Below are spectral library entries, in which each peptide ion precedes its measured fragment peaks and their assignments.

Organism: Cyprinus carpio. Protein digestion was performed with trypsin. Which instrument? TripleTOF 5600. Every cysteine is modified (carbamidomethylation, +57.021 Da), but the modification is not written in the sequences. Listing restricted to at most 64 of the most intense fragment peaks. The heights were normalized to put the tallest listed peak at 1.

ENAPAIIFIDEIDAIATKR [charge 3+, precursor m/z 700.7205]
120.0816 = 0.19 (immonium F) | 181.0553 = 0.12 | 199.1814 = 0.18 | 214.0790 = 0.13 | 226.0859 = 0.25 (b2-H2O) | 233.1663 = 0.12 | 244.0958 = 0.24 (b2) | 244.1167 = 0.12 | 252.1012 = 0.12 | 282.1830 = 0.44 (PAI internal) |
297.1198 = 0.18 (b3-H2O) | 298.2119 = 0.12 | 371.2322 = 0.13 | 388.2208 = 0.12 | 394.1710 = 0.18 (b4-H2O) | 395.2595 = 0.18 | 465.2122 = 0.22 (b5-H2O) | 475.2948 = 0.24 (y4) | 505.2142 = 0.18 | 514.3389 = 0.19 |
524.1971 = 0.12 | 546.2601 = 0.12 | 550.2840 = 0.12 | 592.3373 = 0.12 | 618.3056 = 0.18 | 623.4119 = 0.12 | 659.4318 = 0.31 (y6) | 686.3910 = 0.12 | 696.3691 = 0.31 (y12 2+) | 728.4438 = 0.12 |
731.3747 = 0.12 | 743.9456 = 0.12 | 752.9341 = 0.36 (y13 2+) | 774.4484 = 0.77 (y7) | 809.4503 = 0.18 (y14 2+) | 886.3725 = 0.12 | 887.5460 = 0.37 (y8) | 893.5281 = 0.31 (y16 2+) | 893.9844 = 0.13 | 925.4226 = 0.12 |
956.4506 = 0.12 | 959.5660 = 0.12 | 984.4769 = 0.12 | 998.5538 = 0.12 (y9-H2O) | 1017.5220 = 0.12 | 1042.0603 = 0.05 | 1048.4844 = 0.12 | 1090.6393 = 0.12 | 1110.5457 = 0.12 | 1131.5463 = 0.13 |
1131.6293 = 0.30 (y10) | 1221.6646 = 0.13 | 1244.5809 = 0.06 | 1244.7079 = 1.00 (y11) | 1249.6124 = 0.12 | 1391.6929 = 0.14 | 1391.7799 = 0.21 (y12) | 1418.6969 = 0.12 | 1504.7767 = 0.08 | 1504.8529 = 0.31 (y13) |
1638.0066 = 0.06 | 1688.9366 = 0.06 (y15) | 1695.4222 = 0.06
Confidence: 99%

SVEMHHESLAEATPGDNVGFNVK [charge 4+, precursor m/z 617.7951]
120.0795 = 0.06 (immonium F) | 129.1048 = 0.07 | 147.1137 = 0.07 (y1) | 159.1125 = 0.14 (a2) | 186.1267 = 0.06 | 187.1106 = 0.05 (b2) | 246.1779 = 0.16 (y2) | 270.1038 = 0.17 | 272.1278 = 0.09 | 275.1283 = 0.07 |
284.1274 = 0.06 (b7 3+) | 316.1502 = 0.11 (b3) | 319.1404 = 0.15 (GFN internal) | 339.1310 = 0.09 | 356.1529 = 0.08 | 360.2237 = 0.16 (y3) | 367.1267 = 0.12 | 384.1539 = 0.24 (PGDN internal) | 390.2113 = 0.06 | 469.1945 = 0.14 (b8 2+) |
472.2377 = 0.10 | 483.2241 = 0.11 | 507.3054 = 0.13 | 511.7465 = 0.14 | 515.2611 = 0.13 (y10-NH3 2+) | 516.7393 = 0.09 (b9-H2O 2+) | 525.7354 = 0.10 (b9 2+) | 561.2546 = 0.31 (b10 2+) | 564.3147 = 1.00 (y5) | 584.2433 = 0.09 (b5) |
611.7840 = 0.08 | 625.7775 = 0.41 (b11 2+) | 647.3857 = 0.06 | 652.2872 = 0.07 (b12-H2O 2+) | 661.2925 = 0.23 (b12 2+) | 663.3790 = 0.17 (y6) | 703.3079 = 0.06 (b6-H2O) | 705.3728 = 0.06 | 711.8287 = 0.13 (b13 2+) | 721.3101 = 0.14 (b6) |
762.3637 = 0.06 | 777.4078 = 0.18 | 850.3469 = 0.13 (b7) | 875.3930 = 0.06 | 892.4650 = 0.13 (y8) | 894.3895 = 0.07 (b17-H2O 2+) | 919.3412 = 0.06 | 932.4225 = 0.06 | 935.4053 = 0.16 | 937.3414 = 0.08 |
949.4805 = 0.23 (y9) | 1029.4928 = 0.16 (y10-NH3) | 1032.4441 = 0.11 (b9-H2O) | 1046.5112 = 0.20 | 1046.5256 = 0.20 (y10) | 1050.4705 = 0.19 (b9) | 1064.4580 = 0.15 | 1121.5045 = 0.25 (b10) | 1135.4998 = 0.08 | 1250.5212 = 0.18 |
1250.5930 = 0.06 | 1321.5885 = 0.10 (b12) | 1404.6478 = 0.16 (b13-H2O) | 1422.6254 = 0.10 (b13)
Confidence: 99%

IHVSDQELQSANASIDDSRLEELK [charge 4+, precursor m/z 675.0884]
110.0735 = 0.08 (immonium H) | 120.0816 = 0.06 | 136.0748 = 0.11 | 147.1141 = 0.13 (y1) | 158.0921 = 0.06 | 159.0829 = 0.06 | 173.1285 = 0.10 | 234.1232 = 0.06 | 237.1345 = 0.06 (HV internal) | 240.1328 = 0.06 |
251.1526 = 0.24 (b2) | 252.1497 = 0.08 | 256.1123 = 0.08 | 260.1983 = 0.17 (y2) | 350.2171 = 0.25 (b3) | 369.1928 = 0.08 | 371.2237 = 0.08 (y3-H2O) | 383.1636 = 0.06 | 384.1539 = 0.06 | 527.2669 = 0.06 |
541.2263 = 0.07 | 552.2719 = 0.08 (b5) | 569.3025 = 0.22 | 609.3110 = 0.08 (y10 2+) | 615.3087 = 0.11 | 644.3148 = 0.10 (y11-NH3 2+) | 653.3477 = 0.09 | 680.3404 = 0.26 (b6) | 686.3245 = 0.09 | 696.3116 = 0.08 |
710.3102 = 0.11 | 721.3187 = 0.08 | 745.3853 = 0.14 (y13 2+) | 781.3894 = 0.11 (a7) | 791.3791 = 0.09 (b7-H2O) | 792.3531 = 0.10 (b7-NH3) | 809.3813 = 1.00 (b7) | 845.3555 = 0.08 | 849.3970 = 0.08 | 850.4210 = 0.07 |
873.4991 = 0.13 | 874.5037 = 0.18 (y7) | 875.4830 = 0.14 | 888.4588 = 0.11 (y16 2+) | 906.4236 = 0.13 | 922.4579 = 0.12 (b8) | 963.5123 = 0.10 | 971.5311 = 0.08 (y8-H2O) | 977.4498 = 0.08 | 989.5374 = 0.13 (y8) |
1045.4819 = 0.08 | 1046.5021 = 0.09 | 1074.4871 = 0.31 | 1076.5939 = 0.08 | 1088.5275 = 0.08 | 1104.5649 = 0.20 (y9) | 1163.5518 = 0.08 | 1163.6517 = 0.08 | 1217.6339 = 0.18 (y10) | 1230.5747 = 0.13 |
1303.6962 = 0.08 | 1304.6730 = 0.34 (y11) | 1375.6871 = 0.08 (y12) | 1647.8416 = 0.08 (y15)
Confidence: 99%

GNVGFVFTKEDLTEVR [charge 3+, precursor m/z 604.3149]
120.0782 = 0.33 (immonium F) | 127.0493 = 0.21 | 129.1034 = 0.21 | 130.0843 = 0.21 | 155.0442 = 0.22 (b2-NH3) | 172.0696 = 0.33 (b2) | 205.0948 = 0.27 | 221.0893 = 0.22 | 238.1156 = 0.17 | 243.1473 = 0.21 (a3) |
247.1451 = 0.21 | 292.1229 = 0.17 | 304.1649 = 0.33 | 311.1353 = 0.21 (b4-NH3) | 318.1532 = 0.16 | 327.1677 = 0.22 | 403.2349 = 0.17 (y3) | 408.1927 = 0.27 | 425.2144 = 0.22 | 490.2528 = 0.16 |
495.2728 = 0.16 (y8 2+) | 509.2557 = 0.16 | 522.2694 = 0.17 | 555.2588 = 0.32 | 617.3464 = 0.54 | 619.3307 = 0.38 (y10 2+) | 621.2880 = 0.16 | 628.3400 = 0.16 | 656.3091 = 0.54 | 701.3621 = 0.22 |
720.3643 = 0.17 | 732.3940 = 0.59 (y6) | 742.3940 = 0.33 (y12 2+) | 769.4011 = 0.38 (b14 2+) | 770.9050 = 0.44 (y13 2+) | 773.4512 = 0.27 | 799.3989 = 0.16 | 802.4314 = 0.16 | 807.4290 = 0.16 | 811.5156 = 0.27 |
820.4561 = 0.27 (y14 2+) | 858.4569 = 0.16 | 861.4388 = 0.81 (y7) | 888.4747 = 0.16 | 890.4745 = 0.11 | 916.4609 = 1.00 | 924.4789 = 0.11 | 981.4594 = 0.20 | 987.4885 = 0.44 | 989.5118 = 0.48 (y8) |
1000.4937 = 0.16 | 1066.4767 = 0.11 | 1087.6310 = 0.19 | 1090.5825 = 0.71 (y9) | 1130.6135 = 0.11 | 1131.5980 = 0.11 | 1219.6196 = 0.11 (y10-H2O) | 1237.6060 = 0.33 | 1237.7064 = 0.11 | 1266.6056 = 0.05 |
1266.6608 = 0.05 | 1481.6350 = 0.05 | 1616.8707 = 0.05 | 1757.8553 = 0.06
Confidence: 99%

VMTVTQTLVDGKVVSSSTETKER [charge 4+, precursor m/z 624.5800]
104.0512 = 0.08 (immonium M) | 129.1018 = 0.17 | 155.1172 = 0.51 | 173.1289 = 0.40 (TV-CO internal) | 175.1209 = 0.15 (y1) | 186.1231 = 0.10 (GK internal) | 201.1217 = 0.10 (TV internal) | 203.1212 = 0.58 (a2) | 215.1366 = 0.10 | 217.1351 = 0.14 |
230.1102 = 0.28 | 231.1162 = 0.28 (b2) | 286.1541 = 0.08 (y2-H2O) | 304.1644 = 0.08 (y2) | 314.1595 = 0.23 (b3-H2O) | 331.1603 = 0.18 (TQT internal) | 397.2370 = 0.09 | 400.2181 = 0.13 (VDGK internal) | 426.2356 = 0.14 | 430.2301 = 0.08 (TVTQ internal) |
432.2583 = 0.15 (y3) | 488.2958 = 0.20 | 499.2955 = 0.13 | 525.3012 = 0.12 | 533.3101 = 0.24 (y4) | 595.3129 = 0.11 | 658.4070 = 0.27 | 662.3453 = 0.21 (y5) | 689.0358 = 0.13 (y19 3+) | 704.3757 = 0.25 (y13 2+) |
722.0462 = 0.11 (y20 3+) | 725.3764 = 0.11 | 728.3675 = 0.08 | 746.4150 = 0.28 | 755.7389 = 0.08 (y21 3+) | 761.8893 = 0.34 (y14 2+) | 763.3948 = 0.21 (y6) | 773.3860 = 0.08 | 780.4146 = 0.08 | 787.4361 = 0.39 |
814.4474 = 0.10 (b16-H2O 2+) | 844.4275 = 0.08 | 850.4207 = 0.32 (y7) | 867.9651 = 0.30 (y16 2+) | 909.4513 = 0.10 | 918.4891 = 0.64 (y17 2+) | 937.4610 = 0.46 (y8) | 972.4847 = 0.28 | 974.0037 = 0.14 (y18-NH3 2+) | 982.5294 = 0.28 (y18 2+) |
1006.4611 = 0.11 (y9-H2O) | 1024.0433 = 0.13 (y19-H2O 2+) | 1024.5004 = 0.99 (y9) | 1025.5137 = 0.16 | 1033.0430 = 0.61 (y19 2+) | 1033.5614 = 0.08 | 1105.5315 = 0.08 (y10-H2O) | 1123.5576 = 1.00 (y10) | 1222.6205 = 0.55 (y11) | 1350.7615 = 0.08 |
1407.7513 = 0.22 (y13) | 1522.7798 = 0.17 (y14) | 1621.8389 = 0.38 (y15) | 1621.8457 = 0.08
Confidence: 99%